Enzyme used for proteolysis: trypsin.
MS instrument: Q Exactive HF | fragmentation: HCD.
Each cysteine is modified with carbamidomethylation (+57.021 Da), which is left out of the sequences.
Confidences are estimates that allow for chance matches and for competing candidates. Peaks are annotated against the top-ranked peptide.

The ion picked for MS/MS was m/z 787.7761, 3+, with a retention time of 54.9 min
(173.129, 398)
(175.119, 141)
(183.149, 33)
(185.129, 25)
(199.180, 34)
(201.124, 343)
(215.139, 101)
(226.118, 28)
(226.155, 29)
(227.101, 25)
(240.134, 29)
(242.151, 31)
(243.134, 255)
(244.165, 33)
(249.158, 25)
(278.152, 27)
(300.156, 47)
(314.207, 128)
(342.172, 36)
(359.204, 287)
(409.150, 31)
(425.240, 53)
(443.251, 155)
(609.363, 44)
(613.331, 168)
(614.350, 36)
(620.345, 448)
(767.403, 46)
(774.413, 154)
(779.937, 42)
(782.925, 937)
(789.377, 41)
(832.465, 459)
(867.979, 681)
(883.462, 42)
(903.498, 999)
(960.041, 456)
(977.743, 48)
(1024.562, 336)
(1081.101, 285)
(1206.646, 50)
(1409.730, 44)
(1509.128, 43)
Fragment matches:
  175.119 y1 +R
  359.204 y3 +PS
  620.345 y12++
  782.925 y15++ +PLD
  832.465 y16++ +V
  867.979 y17++ +A
  903.498 y18++ +A
  960.041 y19++ +I
  1024.562 y20++ +E
  1081.101 y21++ +L
  201.124 b2 +TV
  314.207 b3 +L
  443.251 b4 +E
  774.413 y15-NH3++
  425.240 b4-H2O
  609.363 b6-H2O
  173.129 a2
  185.129 int(IA)
  215.139 int(LE-CO)
  227.101 int(EP)
  242.151 int(AAV)
  243.134 int(LE)
  300.156 int(LGE)
Best match: TVLEIAAVPLDSGARPILGEPSR
Match confidence: 90%
Close rivals: none
Modified residues: none; Formula: C104H177N29O33; Monoisotopic mass: 2360.3064 Da; Cleavages seen: 10 of 22; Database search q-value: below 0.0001